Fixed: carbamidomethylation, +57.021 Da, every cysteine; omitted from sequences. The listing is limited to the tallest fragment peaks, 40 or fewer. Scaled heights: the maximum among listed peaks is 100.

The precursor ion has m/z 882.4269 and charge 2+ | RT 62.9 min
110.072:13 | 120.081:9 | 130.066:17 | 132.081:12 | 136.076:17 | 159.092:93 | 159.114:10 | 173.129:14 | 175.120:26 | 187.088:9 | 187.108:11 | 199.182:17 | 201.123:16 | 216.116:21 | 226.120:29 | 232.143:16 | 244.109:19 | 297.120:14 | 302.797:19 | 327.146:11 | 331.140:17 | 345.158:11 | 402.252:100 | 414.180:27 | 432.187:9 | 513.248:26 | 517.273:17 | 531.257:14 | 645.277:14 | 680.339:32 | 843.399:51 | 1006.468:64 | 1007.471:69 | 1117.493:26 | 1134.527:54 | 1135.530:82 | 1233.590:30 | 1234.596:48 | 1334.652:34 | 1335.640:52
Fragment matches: 175.120 y1, 232.143 y2, 402.252 y4, 517.273 y5, 680.339 y6, 843.399 y7, 1006.468 y8, 1134.527 y9, 1233.590 y10, 1334.652 y11, 187.108 b2, 531.257 b5, 1117.493 y9-NH3, 226.120 b3-H2O, 513.248 b5-H2O, 159.114 a2, 173.129 internal TV-CO, 201.123 internal TV, 216.116 internal GW-CO, 244.109 internal GW, 327.146 internal GWT-H2O, 331.140 internal SGW, 345.158 internal GWT, 432.187 internal SGWT, 136.076 imm. Y, 159.092 imm. W, 1007.471 y8 M+1
Plausible peptides: {"VSGWTVQYYYDGLGR": 0.99}
Modifications: none
Bond coverage: 11 of 14
Measured neutral mass: 1762.839 Da

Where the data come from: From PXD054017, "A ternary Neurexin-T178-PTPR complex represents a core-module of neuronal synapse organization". Species listed for the study: Mus musculus and Rattus norvegicus. Digestion was done with trypsin. Fragmented using HCD.